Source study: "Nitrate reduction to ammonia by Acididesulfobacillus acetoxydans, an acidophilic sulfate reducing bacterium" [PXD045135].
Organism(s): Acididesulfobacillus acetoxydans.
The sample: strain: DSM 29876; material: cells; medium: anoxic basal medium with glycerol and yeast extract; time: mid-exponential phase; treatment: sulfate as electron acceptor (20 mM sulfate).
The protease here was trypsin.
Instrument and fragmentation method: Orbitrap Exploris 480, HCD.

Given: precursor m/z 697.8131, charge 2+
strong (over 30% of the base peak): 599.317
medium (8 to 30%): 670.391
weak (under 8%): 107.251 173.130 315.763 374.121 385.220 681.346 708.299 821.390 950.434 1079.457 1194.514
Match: VTDEELEQM[+15.9949]ER (prob. 99%)
Precursor error: +6.1 ppm
Matched intensity: 18%
Cleavages seen: 5 of 10
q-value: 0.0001
Organism: Acididesulfobacillus acetoxydans
What each peak is: a2 = 173.130; y5 = 708.299; y6 = 821.390; y7 = 950.434; y8 = 1079.457; y9 = 1194.514